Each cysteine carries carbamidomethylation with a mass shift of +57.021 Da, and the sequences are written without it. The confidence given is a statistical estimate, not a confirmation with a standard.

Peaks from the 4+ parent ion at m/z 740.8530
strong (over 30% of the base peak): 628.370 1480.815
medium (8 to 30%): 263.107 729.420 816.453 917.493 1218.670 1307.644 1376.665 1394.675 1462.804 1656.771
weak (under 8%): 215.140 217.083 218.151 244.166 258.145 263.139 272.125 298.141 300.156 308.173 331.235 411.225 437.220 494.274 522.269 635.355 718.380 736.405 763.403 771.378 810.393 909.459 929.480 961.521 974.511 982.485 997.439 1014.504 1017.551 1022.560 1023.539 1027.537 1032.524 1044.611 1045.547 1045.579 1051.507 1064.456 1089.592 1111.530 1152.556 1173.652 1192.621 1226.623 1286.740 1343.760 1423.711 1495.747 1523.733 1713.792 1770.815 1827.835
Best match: AAELHLTHTAFDSFDGGGTDTSTPAELAK - 99%
Formula: C128H194N34O47; Calculated mass: 2959.3836 Da; Intensity explained: 42%; Source protein: D-alanyl-D-alanine carboxypeptidase (SRIMR7_20560, A0ABY3Z2Q0); Taxon: Streptomyces rimosus; Order not fixed by the main ion series: A1-E3, L4-H5, H8-T9, P24-E26, A28-K29
Annotated peaks:
  218.15 y2+
  272.13 b3+
  298.14 internal PAE
  331.24 y3+
  411.23 internal PAEL
  494.27 a5+
  522.27 b5+
  628.37 y6+
  635.36 b6+
  729.42 y7+
  736.41 b7+
  771.38 b14++
  816.45 y8+
  917.49 y9+
  974.51 b9+
  1017.55 a10+
  1027.54 b10-H2O+
  1032.52 y10+
  1045.55 b10+
  1192.62 b11+
  1307.64 b12+
  1376.67 b13-H2O+
  1394.68 b13+
  1523.73 b14-H2O+
  1656.77 b15+
  1713.79 b16+
  1770.82 b17+
  1827.84 b18+

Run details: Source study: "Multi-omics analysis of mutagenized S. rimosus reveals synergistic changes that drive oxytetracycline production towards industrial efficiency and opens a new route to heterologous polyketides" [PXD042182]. Organism: Streptomyces rimosus subsp. rimosus. Experimental condition: material: cells. enzyme=trypsin. Instrument | Q Exactive HF. The software merged each recognised isotope cluster into one peak at charge 1.